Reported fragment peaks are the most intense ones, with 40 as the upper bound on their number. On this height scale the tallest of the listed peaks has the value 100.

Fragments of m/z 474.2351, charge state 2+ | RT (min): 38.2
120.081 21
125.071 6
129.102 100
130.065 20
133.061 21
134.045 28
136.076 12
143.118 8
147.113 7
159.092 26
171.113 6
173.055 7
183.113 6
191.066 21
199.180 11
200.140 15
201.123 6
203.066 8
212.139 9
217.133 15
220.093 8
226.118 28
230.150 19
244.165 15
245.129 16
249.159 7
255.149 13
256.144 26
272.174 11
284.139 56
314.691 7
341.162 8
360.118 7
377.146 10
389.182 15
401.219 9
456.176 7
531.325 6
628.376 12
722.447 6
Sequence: TKPFPWGD
Estimated confidence: fairly confident
Modified residues: none
Formula: C46H62N10O12
Bond coverage: 4 of 7
Taxon: Mus musculus
Measured neutral mass: 946.456 Da
Peptide ends: one end was not made by the enzyme
Residues the ladder does not order: T1-K2, P3-P5
Assigned peaks:
120.081	Imm-F
134.045	y_1
159.092	Imm-W
173.055	y_2-H2O
191.066	y_2
212.139	b_2-H2O
230.150	b_2
341.162	PWG internal
377.146	y_3

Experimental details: The sample comes from Mus musculus. The study examines how loss of complex I subunit NDUFS4, in a mouse model of Leigh syndrome, affects complex I structure, assembly and function. This dataset gives label-free relative quantification of proteins in kidney mitochondrial membranes from wild-type and ndufs4 knockout littermates, with repeated injections of one sample per genotype. Kidney mitochondrial membranes (20 µg) digested with trypsin in 0.5% deoxycholate for 48 h; deoxycholate removed by ethyl acetate extraction; nano C18 reverse-phase LC, 84 min gradient; Q Exactive Plus, HCD top-10 DDA, label-free. Protease: trypsin. Tandem mass spectra were obtained by HCD.